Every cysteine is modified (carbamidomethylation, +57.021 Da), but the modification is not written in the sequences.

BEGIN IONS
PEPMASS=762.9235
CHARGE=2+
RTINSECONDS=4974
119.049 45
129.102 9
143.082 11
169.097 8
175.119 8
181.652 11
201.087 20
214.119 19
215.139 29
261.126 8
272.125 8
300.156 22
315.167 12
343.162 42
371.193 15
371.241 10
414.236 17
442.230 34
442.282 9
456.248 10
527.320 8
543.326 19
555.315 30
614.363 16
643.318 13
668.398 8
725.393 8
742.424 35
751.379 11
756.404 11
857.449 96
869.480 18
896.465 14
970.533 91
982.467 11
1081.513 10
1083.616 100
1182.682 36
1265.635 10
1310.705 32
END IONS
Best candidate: AAAEVLIDQATARPV
ID confidence: very strong, 99%
Modifications: none | Elemental formula: C66H113N19O22 | Calculated mass: 1523.8308 Da | Matched intensity: 79% | Organism: Mycobacterium tuberculosis
Peaks accounted for:
143.08	b2
201.09	int(AE)
214.12	b3
215.14	y2
272.13	int(AAE)
300.16	int(AEV)
315.17	a4
343.16	b4
371.19	int(AAEV)
371.24	y3
414.24	a5
442.23	b5
442.28	y4
527.32	a6
543.33	y5
555.32	b6
614.36	y6
668.40	b7
725.39	y7-NH3
742.42	y7
857.45	y8
970.53	y9
1083.62	y10
1182.68	y11
1310.71	b13

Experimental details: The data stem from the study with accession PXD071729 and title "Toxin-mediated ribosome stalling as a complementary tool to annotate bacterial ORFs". In terms of species, the sample is from Mycobacterium tuberculosis H37Rv. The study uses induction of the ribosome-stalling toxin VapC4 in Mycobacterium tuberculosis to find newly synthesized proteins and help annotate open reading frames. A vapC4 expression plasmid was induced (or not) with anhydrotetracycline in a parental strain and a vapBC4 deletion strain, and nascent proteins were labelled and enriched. Enzyme used for proteolysis: trypsin. Measured on Orbitrap Eclipse.